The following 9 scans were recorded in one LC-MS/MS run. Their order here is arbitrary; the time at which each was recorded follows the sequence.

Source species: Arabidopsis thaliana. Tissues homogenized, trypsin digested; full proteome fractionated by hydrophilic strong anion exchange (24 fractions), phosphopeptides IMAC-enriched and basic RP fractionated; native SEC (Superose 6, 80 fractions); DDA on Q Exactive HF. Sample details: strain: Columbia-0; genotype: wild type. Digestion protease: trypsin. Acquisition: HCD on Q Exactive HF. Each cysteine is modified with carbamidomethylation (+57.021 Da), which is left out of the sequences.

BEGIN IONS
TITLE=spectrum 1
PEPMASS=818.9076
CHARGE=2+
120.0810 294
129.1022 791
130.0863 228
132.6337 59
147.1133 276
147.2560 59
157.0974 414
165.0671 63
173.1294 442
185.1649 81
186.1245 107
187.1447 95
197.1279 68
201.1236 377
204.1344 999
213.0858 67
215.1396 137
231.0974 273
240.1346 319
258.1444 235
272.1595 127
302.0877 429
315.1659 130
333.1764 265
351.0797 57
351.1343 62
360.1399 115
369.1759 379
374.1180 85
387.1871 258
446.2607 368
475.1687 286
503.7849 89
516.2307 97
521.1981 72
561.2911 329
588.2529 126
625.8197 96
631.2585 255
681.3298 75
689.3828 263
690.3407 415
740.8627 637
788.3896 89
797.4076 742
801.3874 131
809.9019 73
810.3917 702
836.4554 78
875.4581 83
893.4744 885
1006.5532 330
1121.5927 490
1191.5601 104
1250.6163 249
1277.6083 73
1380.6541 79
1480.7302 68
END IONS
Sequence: [+43.0058]-LTEEDLGFKDLEGK [probable]
Annotation: 204.1344 y_2, 893.4744 y_8, 129.1022 a_1, 810.3917 precursor-NH3++, 740.8627 y_13++, 1121.5927 y_10, 690.3407 y_12++, 157.0974 b_1, 369.1759 b_3-H2O, 446.2607 y_4, 1006.5532 y_9, 561.2911 y_5, 240.1346 b_2-H2O, 120.0810 imm F, 475.1687 int TEED, 147.1133 y_1, 231.0974 int TE, 333.1764 y_3, 689.3828 y_6, 387.1871 b_3, 631.2585 b_5, 1250.6163 y_11, 258.1444 b_2, 130.0863 y_1-NH3, 315.1659 y_3-H2O, 360.1399 int TEE, 186.1245 y_2-H2O, 1191.5601 b_10, 516.2307 b_4, 625.8197 y_11++, 503.7849 y_9++, 374.1180 int EED, 875.4581 y_8-H2O, 836.4554 y_7, 681.3298 y_12-H2O++, 809.9019 precursor-H2O++, 1480.7302 y_13, 213.0858 int TE-H2O
Recorded at 89.4 min

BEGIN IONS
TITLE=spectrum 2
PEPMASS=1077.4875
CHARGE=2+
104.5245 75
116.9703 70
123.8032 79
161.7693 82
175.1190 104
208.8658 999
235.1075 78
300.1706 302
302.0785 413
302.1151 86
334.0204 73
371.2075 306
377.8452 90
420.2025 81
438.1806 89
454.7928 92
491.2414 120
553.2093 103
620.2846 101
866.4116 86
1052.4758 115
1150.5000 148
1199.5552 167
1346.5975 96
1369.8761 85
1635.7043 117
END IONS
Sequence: AYADGTQTFFN[+0.9840]AFVEAMNR [probable]
Annotation: 1199.5552 y_10, 491.2414 y_4, 1052.4758 y_9, 175.1190 y_1, 620.2846 y_5, 1346.5975 y_11, 866.4116 y_7, 420.2025 y_3, 235.1075 b_2
Recorded at 100.3 min

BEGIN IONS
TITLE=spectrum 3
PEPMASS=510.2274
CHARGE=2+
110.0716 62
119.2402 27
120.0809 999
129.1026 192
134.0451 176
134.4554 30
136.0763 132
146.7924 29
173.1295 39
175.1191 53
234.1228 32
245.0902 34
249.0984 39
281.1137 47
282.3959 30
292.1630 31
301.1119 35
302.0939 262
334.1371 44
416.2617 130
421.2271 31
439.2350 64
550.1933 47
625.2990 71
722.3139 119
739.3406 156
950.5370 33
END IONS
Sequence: KYFGENFD [secure]
Annotation: 120.0809 imm F, 134.0451 y_1, 739.3406 b_6, 136.0763 imm Y, 722.3139 b_6-NH3, 625.2990 b_5, 439.2350 b_3, 281.1137 y_2, 292.1630 b_2, 421.2271 b_3-H2O
Recorded at 61.0 min

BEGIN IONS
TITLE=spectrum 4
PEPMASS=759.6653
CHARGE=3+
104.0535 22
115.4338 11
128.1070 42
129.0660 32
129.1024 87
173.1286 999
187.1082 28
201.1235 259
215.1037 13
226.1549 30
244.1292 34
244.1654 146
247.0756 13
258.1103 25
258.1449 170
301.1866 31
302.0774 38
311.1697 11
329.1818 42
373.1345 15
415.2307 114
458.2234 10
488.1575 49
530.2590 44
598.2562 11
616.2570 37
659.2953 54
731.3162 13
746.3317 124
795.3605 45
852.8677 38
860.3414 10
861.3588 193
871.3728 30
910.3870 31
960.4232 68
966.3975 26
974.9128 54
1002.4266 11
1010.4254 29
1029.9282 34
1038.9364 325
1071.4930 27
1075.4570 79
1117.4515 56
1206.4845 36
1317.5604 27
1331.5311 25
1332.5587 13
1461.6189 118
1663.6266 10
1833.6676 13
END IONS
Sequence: SIGAEDDKPSAMDVDSEN[+0.9840]GNPK [secure]
Annotation: 173.1286 a_2, 1038.9364 y_20++, 201.1235 b_2, 861.3588 y_8, 258.1449 b_3, 244.1654 y_2, 746.3317 y_7, 1461.6189 y_14, 415.2307 y_4, 129.1024 y_1-H2O, 1075.4570 y_10, 960.4232 y_9, 974.9128 y_18++, 659.2953 y_6, 795.3605 y_15++, 530.2590 y_5, 329.1818 b_4, 852.8677 y_16++, 1206.4845 y_11, 244.1292 int DK, 1029.9282 y_20-H2O++, 129.0660 int GA, 301.1866 a_4, 910.3870 y_17++, 226.1549 y_2-H2O, 1010.4254 y_19++, 187.1082 int DV-CO, 1317.5604 b_13, 1071.4930 b_11, 966.3975 y_18-NH3++, 258.1103 int GAE, 104.0535 imm M, 373.1345 int GAED, 215.1037 int DV, 247.0756 int MD, 731.3162 y_14++, 311.1697 b_4-H2O, 458.2234 b_5
Recorded at 45.5 min

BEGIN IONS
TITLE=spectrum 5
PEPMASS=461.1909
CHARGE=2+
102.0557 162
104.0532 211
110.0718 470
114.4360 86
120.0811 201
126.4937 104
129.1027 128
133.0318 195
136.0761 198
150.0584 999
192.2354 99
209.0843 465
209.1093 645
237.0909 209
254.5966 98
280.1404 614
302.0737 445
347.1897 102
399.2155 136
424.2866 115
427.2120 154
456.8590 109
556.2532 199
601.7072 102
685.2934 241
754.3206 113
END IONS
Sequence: AAHFEESM [secure]
Annotation: 150.0584 y_1, 280.1404 b_3, 110.0718 imm H, 685.2934 b_6, 104.0532 imm M, 237.0909 y_2, 120.0811 imm F, 556.2532 b_5, 102.0557 imm E, 427.2120 b_4, 399.2155 a_4, 754.3206 b_7-H2O
Recorded at 43.5 min

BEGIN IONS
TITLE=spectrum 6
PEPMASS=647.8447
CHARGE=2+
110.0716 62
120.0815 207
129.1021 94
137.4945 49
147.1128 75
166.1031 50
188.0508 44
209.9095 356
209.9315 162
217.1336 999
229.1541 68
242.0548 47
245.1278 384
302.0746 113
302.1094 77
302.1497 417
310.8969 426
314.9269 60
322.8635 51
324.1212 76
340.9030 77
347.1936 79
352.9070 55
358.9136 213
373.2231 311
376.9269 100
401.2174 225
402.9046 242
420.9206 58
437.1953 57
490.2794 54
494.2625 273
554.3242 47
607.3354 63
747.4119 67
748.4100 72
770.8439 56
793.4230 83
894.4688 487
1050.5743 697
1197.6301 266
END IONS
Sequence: PFGVTWIFAEK [secure]
Annotation: 217.1336 a_2, 894.4688 y_7, 302.1497 b_3, 245.1278 b_2, 373.2231 a_4, 494.2625 y_4, 1197.6301 y_10, 401.2174 b_4, 120.0815 imm F, 129.1021 y_1-H2O, 793.4230 y_6, 347.1936 y_3, 147.1128 y_1
Recorded at 113.7 min

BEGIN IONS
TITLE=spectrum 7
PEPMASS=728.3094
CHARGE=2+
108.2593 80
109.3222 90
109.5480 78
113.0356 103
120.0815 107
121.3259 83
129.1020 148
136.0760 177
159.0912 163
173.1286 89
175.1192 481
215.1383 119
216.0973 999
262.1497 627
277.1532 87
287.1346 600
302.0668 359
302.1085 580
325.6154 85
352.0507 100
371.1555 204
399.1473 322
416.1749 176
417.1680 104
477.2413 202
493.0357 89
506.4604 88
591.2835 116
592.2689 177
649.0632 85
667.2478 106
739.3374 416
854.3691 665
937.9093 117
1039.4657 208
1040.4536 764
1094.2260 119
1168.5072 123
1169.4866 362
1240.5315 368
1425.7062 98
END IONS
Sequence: TNAEWDFN[+0.9840]TNSR [probable] / TNAEWDFNTN[+0.9840]SR [outside chance]
Annotation (best match): 216.0973 b_2, 1040.4536 y_8, 854.3691 y_7, 262.1497 y_2, 287.1346 b_3, 175.1192 y_1, 739.3374 y_6, 1240.5315 y_10, 1169.4866 y_9, 399.1473 b_4-NH3, 477.2413 y_4, 592.2689 y_5, 416.1749 b_4, 159.0912 imm W, 120.0815 imm F
Recorded at 62.8 min

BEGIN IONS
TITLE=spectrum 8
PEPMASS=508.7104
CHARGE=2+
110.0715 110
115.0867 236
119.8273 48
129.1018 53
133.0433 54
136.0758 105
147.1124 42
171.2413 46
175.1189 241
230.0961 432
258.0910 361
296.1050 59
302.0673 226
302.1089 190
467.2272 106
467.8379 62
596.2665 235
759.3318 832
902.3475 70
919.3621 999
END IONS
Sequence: PCYEYER [secure]
Annotation: 919.3621 y_6, 759.3318 y_5, 230.0961 a_2, 258.0910 b_2, 175.1189 y_1, 596.2665 y_4, 467.2272 y_3, 136.0758 imm Y, 133.0433 imm C(cam)
Recorded at 33.6 min

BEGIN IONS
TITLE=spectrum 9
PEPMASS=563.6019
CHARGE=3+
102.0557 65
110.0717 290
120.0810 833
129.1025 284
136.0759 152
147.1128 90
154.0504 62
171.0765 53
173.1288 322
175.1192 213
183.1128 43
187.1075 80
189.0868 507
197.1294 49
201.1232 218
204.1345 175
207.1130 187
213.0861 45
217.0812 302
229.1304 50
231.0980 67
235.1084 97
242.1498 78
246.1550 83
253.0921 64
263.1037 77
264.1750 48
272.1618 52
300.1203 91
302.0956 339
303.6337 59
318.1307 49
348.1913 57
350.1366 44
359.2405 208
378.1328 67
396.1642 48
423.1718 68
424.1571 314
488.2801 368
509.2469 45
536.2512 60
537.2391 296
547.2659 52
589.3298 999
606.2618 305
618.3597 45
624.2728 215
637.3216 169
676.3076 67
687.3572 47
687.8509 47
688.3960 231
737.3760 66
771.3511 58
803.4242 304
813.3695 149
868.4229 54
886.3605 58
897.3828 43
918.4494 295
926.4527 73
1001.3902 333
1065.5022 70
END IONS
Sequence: HN[+0.9840]GNISFDDVTEIAR [probable]
Annotation: 589.3298 y_5, 120.0810 imm F, 488.2801 y_4, 1001.3902 b_9, 173.1288 int IS-CO, 424.1571 b_4, 606.2618 b_6-H2O, 803.4242 y_7, 537.2391 b_5, 918.4494 y_8, 110.0717 imm H, 688.3960 y_6, 201.1232 int IS, 624.2728 b_6, 175.1192 y_1, 359.2405 y_3, 207.1130 int SF-CO, 235.1084 int SF, 246.1550 y_2, 263.1037 int FD, 1065.5022 y_9, 231.0980 int TE, 102.0557 imm E, 253.0921 b_2, 303.6337 b_6-H2O++, 886.3605 b_8, 348.1913 int ISF, 229.1304 y_2-NH3, 396.1642 a_4, 509.2469 a_5, 213.0861 int TE-H2O, 183.1128 int IS-H2O
Recorded at 75.3 min